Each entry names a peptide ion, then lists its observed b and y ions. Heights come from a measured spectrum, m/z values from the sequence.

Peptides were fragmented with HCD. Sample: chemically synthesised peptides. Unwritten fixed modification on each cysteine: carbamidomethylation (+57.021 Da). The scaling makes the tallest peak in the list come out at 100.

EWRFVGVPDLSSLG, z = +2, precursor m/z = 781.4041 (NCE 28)
189.123 12 y2
276.155 4 y3
363.187 4 y4
472.230 3 b3
476.271 1 y5
486.259 2 b8²⁺
543.772 7 b9²⁺
591.298 2 y6
600.314 13 b10²⁺
619.299 2 b4
643.830 6 b11²⁺
687.346 3 b12²⁺
688.351 39 y7
718.367 10 b5
743.888 2 b13²⁺
775.389 4 b6
787.420 1 y8
844.441 2 y9
874.457 100 b7
943.509 1 y10
1086.537 20 b9
1199.621 11 b10
1286.653 10 b11
1373.685 10 b12

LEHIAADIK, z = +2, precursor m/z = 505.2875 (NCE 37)
147.113 74 y1
243.134 5 b2
260.197 100 y2
375.224 7 y3
375.693 1 b7²⁺
380.193 95 b3
384.224 21 y7²⁺
446.261 8 y4
448.745 3 y8²⁺
493.277 16 b4
517.298 37 y5
564.314 10 b5
630.382 26 y6
635.351 6 b6
750.378 16 b7
767.441 11 y7
863.462 1 b8
896.484 2 y8

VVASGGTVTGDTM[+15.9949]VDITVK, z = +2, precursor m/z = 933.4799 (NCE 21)
147.113 7 y1
199.144 10 b2
246.181 5 y2
270.181 9 b3
347.229 26 y3
357.213 11 b4
414.235 7 b5
460.313 6 y4
471.256 5 b6
572.304 16 b7
575.340 9 y5
647.832 2 y12²⁺
671.372 32 b8
674.408 4 y6
726.866 2 y14²⁺
755.377 5 y15²⁺
772.420 20 b9
798.893 36 y16²⁺
821.444 5 y7
829.441 2 b10
834.411 68 y17²⁺
883.946 6 y18²⁺
922.491 12 y8
944.468 4 b11
1037.518 10 y9
1094.540 50 y10
1195.588 100 y11
1291.620 8 b14
1294.656 31 y12
1395.704 10 y13
1406.647 3 b15
1452.725 16 y14
1509.746 18 y15
1519.731 10 b16
1596.779 6 y16
1667.816 7 y17
1719.847 3 b18

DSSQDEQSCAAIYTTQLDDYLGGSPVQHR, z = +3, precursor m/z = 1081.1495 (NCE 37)
175.119 41 y1
203.066 15 b2
312.178 19 y2
318.682 5 y5²⁺
418.157 6 b4
419.220 4 y8²⁺
440.236 21 y3
533.184 7 b5
636.358 50 y5
662.226 4 b6
723.390 12 y6
780.411 22 y7
837.433 100 y8
950.517 41 y9
1113.580 47 y10
1228.607 29 y11
1343.634 38 y12
1456.718 11 y13
1584.776 9 y14
1685.824 9 y15
1786.872 7 y16
1949.935 7 y17